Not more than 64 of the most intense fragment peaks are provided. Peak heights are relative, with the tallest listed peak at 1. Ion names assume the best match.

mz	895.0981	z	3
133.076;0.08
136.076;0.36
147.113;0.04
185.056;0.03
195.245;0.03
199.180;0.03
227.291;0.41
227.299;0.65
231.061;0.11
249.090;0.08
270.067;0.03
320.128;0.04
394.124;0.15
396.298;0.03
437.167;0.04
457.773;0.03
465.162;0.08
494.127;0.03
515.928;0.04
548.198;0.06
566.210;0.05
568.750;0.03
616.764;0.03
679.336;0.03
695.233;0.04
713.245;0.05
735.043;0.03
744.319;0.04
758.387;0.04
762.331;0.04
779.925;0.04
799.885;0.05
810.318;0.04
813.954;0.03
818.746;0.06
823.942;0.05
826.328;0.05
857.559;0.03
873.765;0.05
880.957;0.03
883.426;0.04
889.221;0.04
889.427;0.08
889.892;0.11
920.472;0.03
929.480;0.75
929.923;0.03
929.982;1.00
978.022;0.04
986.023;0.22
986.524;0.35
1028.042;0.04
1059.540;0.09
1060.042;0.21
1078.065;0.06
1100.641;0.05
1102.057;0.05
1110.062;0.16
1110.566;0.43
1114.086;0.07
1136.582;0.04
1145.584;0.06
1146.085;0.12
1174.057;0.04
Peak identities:
147.113  y(1)
857.559  y(7)
1100.641  y(9)
779.925  y(13)++
880.957  y(15)++
929.480  y(16)++
986.023  y(17)++
1059.540  y(18)++
1110.062  y(19)++
1145.584  y(20)++
231.061  b(2)
394.124  b(3)
465.162  b(4)
566.210  b(5)
713.245  b(6)
826.328  b(7)
920.472  y(16)-H2O++
1078.065  y(19)-CH4SO++
1136.582  y(20)-H2O++
548.198  b(5)-H2O
695.233  b(6)-H2O
762.331  b(7)-CH4SO
437.167  a(4)
873.765  p-CH4SO+++
889.427  p-NH3+++
320.128  int ATM[Oxidation]
136.076  imm(Y)
929.982  y(16)++ iso1
986.524  y(17)++ iso1
1060.042  y(18)++ iso1
1146.085  y(20)++ iso1
Best match: N[Deamidated]DYATM[Oxidation]LPDSTEIDQDTINRIIK, 0.98
Mods: deamidation on N1 and oxidation on M6 | Formula: C113H183N29O44S | Mass error: +1.1 ppm | Intensity explained: 62% | Cleavages seen: 11 of 22 | Protein match: Collagen alpha-2(VI) chain (COL6A2, P12110) | Protein's organism: Homo sapiens | Precursor neutral mass: 2682.272 Da | Order not fixed by the main ion series: N1-D2, D9-S10, T11-D14, Q15-D16, T17-I22

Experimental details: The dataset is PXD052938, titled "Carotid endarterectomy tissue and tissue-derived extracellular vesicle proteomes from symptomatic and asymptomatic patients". Organism of origin: Homo sapiens. Proteolysis: trypsin. Spectra were recorded on Orbitrap Exploris 480 using HCD fragmentation.